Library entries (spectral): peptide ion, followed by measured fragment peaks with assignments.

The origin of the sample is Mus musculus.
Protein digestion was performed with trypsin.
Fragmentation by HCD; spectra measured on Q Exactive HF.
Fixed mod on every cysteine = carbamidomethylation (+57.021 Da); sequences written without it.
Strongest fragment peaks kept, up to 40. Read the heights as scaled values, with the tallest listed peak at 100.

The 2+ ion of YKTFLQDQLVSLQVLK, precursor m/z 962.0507
136.076: 38 "Y immonium"
147.112: 40 "y(1)"
183.112: 25 "int. SL-H2O"
201.123: 18 "int. SL"
242.150: 23 "int. LQ"
249.123: 29 "int. TF"
260.197: 53 "y(2)"
292.164: 90 "b(2)"
312.153: 24
359.264: 36 "y(3)"
393.214: 42 "b(3)"
428.249: 18 "int. QLVS"
487.323: 29 "y(4)"
518.295: 19
540.284: 23 "b(4)"
600.408: 23 "y(5)"
653.362: 35 "b(5)"
687.441: 94 "y(6)"
781.426: 21 "b(6)"
786.507: 45 "y(7)"
896.452: 26 "b(7)"
899.596: 33 "y(8)"
902.939: 38
953.544: 21 "precursor-NH3^2"
1008.482: 49
1027.654: 48 "y(9)"
1090.019: 22
1090.512: 48
1137.593: 23 "b(9)"
1142.676: 73 "y(10)"
1155.049: 29
1155.525: 28
1211.581: 25
1236.656: 43 "b(10)"
1253.705: 27 "y(11)-NH3"
1270.735: 100 "y(11)"
1277.598: 23
1383.823: 65 "y(12)"
1530.898: 48 "y(13)"
1631.937: 66 "y(14)"
How sure: 0.99